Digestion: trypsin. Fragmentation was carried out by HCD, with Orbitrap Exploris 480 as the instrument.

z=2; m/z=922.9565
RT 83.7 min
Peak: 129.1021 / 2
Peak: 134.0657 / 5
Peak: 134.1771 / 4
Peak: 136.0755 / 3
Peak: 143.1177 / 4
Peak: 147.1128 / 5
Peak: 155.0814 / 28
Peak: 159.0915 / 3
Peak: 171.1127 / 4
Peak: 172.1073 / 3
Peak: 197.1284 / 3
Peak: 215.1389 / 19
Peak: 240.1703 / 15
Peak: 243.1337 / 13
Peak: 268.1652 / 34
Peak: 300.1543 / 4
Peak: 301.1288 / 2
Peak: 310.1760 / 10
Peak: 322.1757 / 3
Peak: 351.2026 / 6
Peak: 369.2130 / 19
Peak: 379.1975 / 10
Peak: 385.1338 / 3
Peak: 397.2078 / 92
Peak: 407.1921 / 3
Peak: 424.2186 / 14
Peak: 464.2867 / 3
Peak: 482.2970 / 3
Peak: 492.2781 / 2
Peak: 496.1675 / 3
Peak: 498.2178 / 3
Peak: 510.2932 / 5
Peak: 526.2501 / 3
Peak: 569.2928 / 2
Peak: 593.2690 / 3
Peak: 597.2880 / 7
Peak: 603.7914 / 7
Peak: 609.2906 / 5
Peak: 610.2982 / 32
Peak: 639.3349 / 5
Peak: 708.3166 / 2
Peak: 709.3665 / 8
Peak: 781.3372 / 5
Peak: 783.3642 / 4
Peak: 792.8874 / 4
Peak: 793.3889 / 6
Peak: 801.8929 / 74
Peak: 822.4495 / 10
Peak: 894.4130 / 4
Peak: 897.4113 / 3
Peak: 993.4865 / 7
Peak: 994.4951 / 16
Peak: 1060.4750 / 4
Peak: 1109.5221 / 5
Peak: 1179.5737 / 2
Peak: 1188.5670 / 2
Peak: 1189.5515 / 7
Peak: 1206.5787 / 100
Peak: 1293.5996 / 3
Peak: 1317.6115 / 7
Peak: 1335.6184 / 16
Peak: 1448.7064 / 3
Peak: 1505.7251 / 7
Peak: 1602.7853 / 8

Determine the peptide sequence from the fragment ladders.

The precursor at m/z 922.9565, charge 2+, has a neutral mass of 1843.898 Da.

Reading from the C-terminal end, the y series starts at water plus a proton (19.018):
y1 147.1128: +128.0950 = K
y2 310.1760: +163.0632 = Y
y3 424.2186: +114.0426 = N
y4 610.2982: +186.0796 = W
y5 709.3665: +99.0683 = V
y6 822.4495: +113.0830 = L/I
y8 994.4951: +172.0456 = possibly D + G
y9 1109.5221: +115.0270 = D
y10 1206.5787: +97.0566 = P
y11 1335.6184: +129.0397 = E
y12 1448.7064: +113.0880 = L/I
y13 1505.7251: +57.0187 = G
y14 1602.7853: +97.0602 = P
What is left from the last y ion to MH+: 242.12 = possibly E + L/I, or K + N, or N + Q

Stepping through the b ions from the N-terminus, beginning from a proton (1.007):
b2 243.1337: +242.1264 = possibly E + L/I, or K + N
b4 397.2078: +154.0741 = possibly G + P
b5 510.2932: +113.0854 = L/I
b6 639.3349: +129.0417 = E

What the steps support is {242.1264}PGLEPD{172.0456}LVWNYK; they leave the rest open. Each L may be isoleucine.

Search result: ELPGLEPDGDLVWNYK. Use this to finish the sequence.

EL weighs 242.127, for the gap of 242.1264.
GD weighs 172.048, for the gap of 172.0456.
Peptide mass: 1843.899 Da (calculated).

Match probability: 99%
Labelled peaks:
- y1+, 147.1128
- y2+, 310.1760
- y3+, 424.2186
- y4+, 610.2982
- y5+, 709.3665
- y6+, 822.4495
- y8+, 994.4951
- y9+, 1109.5221
- y10+, 1206.5787
- y10++, 603.7914
- y11+, 1335.6184
- y12+, 1448.7064
- y13+, 1505.7251
- y14+, 1602.7853
- y14++, 801.8929
- b2+, 243.1337
- b4+, 397.2078
- b5+, 510.2932
- b6+, 639.3349
- y1-H2O+, 129.1021
- y3-NH3+, 407.1921
- y4-NH3+, 593.2690
- y10-H2O+, 1188.5670
- y10-NH3+, 1189.5515
- y11-H2O+, 1317.6115
- y14-H2O++, 792.8874
- b3-H2O+, 322.1757
- b4-H2O+, 379.1975
- b5-H2O+, 492.2781
- a2+, 215.1389
- a4+, 369.2130
- a5+, 482.2970
- internal GL-CO, 143.1177
- internal PG, 155.0814
- internal GL, 171.1127
- internal LPG, 268.1652
- internal GLE, 300.1543
- internal WN, 301.1288
- internal PDGD, 385.1338
- internal PDGDL, 498.2178
- internal PDGDLV, 597.2880
- internal PGLEPD, 609.2906
- Imm-Y, 136.0755
- Imm-W, 159.0915
- y14-H2O++ 13C, 793.3889